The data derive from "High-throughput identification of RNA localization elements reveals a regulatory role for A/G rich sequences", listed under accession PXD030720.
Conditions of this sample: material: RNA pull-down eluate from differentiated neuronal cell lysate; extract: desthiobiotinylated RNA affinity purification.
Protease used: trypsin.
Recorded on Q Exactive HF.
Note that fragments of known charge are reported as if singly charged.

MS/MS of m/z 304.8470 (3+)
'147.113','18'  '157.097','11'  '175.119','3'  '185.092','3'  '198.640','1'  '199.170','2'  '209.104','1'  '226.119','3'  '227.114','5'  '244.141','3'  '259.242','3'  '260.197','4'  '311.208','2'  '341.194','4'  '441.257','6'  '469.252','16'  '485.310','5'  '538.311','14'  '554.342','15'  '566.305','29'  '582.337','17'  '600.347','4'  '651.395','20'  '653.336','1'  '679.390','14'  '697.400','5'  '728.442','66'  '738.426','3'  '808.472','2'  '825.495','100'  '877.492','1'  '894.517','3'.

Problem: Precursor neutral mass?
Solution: 911.519 Da, the result of (m/z minus 1.00728) times 3.

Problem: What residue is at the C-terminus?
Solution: Lysine [K].

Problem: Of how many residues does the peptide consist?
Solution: Peptide length = 9 residues.

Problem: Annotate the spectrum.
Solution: 147.113 y(1)+; 157.097 a(2)+; 185.092 b(2)+; 226.119 internal PGA; 244.141 internal SR; 260.197 y(2)+; 341.194 internal PSR; 485.310 y(5)+; 566.305 internal PSRPGA; 653.336 b(7)+; 728.442 y(7)+; 808.472 y(8)-NH3+; 825.495 y(8)+

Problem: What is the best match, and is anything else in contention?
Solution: SPSRPGALK (99%)

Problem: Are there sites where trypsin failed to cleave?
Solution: It has none.

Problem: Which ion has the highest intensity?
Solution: You are looking at y(8)+ at m/z 825.495, which corresponds to the last 8 residues (PSRPGALK), charge 1+.

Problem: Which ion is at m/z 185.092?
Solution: The ion observed at m/z 185.092 is b(2)+. It represents the first 2 residues (SP), charge 1+.